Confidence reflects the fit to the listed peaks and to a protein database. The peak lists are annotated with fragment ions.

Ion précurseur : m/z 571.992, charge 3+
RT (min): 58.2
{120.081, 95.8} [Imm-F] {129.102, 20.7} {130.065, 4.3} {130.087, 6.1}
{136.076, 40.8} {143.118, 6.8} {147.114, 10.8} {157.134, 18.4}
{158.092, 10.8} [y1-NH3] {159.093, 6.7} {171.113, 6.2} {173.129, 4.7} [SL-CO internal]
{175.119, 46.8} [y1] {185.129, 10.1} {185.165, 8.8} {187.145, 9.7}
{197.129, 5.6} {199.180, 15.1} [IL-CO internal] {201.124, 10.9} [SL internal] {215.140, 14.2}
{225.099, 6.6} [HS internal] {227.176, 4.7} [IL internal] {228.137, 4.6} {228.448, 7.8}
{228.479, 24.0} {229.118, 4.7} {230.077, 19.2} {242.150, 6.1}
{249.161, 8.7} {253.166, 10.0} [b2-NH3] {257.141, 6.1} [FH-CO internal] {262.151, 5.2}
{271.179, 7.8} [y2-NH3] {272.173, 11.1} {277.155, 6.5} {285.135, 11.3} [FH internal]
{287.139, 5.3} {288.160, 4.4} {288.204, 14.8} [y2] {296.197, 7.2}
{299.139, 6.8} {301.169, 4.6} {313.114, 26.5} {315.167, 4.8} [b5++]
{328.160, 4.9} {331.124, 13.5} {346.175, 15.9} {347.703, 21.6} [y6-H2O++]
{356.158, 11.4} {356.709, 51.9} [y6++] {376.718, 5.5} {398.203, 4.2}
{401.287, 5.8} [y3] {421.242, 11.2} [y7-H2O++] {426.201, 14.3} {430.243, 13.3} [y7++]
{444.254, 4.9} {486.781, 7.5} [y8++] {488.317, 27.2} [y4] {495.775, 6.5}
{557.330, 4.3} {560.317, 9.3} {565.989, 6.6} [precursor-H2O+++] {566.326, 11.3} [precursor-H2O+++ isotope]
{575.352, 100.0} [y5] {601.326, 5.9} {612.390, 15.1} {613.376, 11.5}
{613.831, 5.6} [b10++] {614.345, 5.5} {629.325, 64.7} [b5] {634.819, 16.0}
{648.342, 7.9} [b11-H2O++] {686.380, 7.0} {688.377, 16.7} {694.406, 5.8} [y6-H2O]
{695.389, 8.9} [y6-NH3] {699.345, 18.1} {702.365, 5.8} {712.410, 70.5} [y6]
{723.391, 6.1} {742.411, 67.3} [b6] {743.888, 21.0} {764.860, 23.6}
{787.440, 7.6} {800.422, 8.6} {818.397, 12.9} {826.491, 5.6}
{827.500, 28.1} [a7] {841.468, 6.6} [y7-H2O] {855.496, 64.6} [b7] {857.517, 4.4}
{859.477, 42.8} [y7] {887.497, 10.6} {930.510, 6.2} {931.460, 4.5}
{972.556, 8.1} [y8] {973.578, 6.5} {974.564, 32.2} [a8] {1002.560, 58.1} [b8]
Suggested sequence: LRETEILFHSSLLR, high
Elemental formula: C77H128N22O22
Calculated mass: 1712.9574 Da
Explained intensity: 61%
Backbone bonds with an ion: 9 of 13
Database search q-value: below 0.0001
Protein match: Nucleolar protein 6 (NOL6, Q9H6R4)
Measured neutral mass: 1712.954 Da
Residues whose order the peaks leave open: L1-E5

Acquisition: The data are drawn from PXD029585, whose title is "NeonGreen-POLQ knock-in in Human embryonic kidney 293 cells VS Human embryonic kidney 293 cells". The sample is from Homo sapiens. Sample details: strain: HEK-293T; material: nuclear extract; extract: mNeonGreen-Trap immunoprecipitation. Proteins were digested with trypsin. MS/MS on Orbitrap Exploris 480, fragmentation by HCD.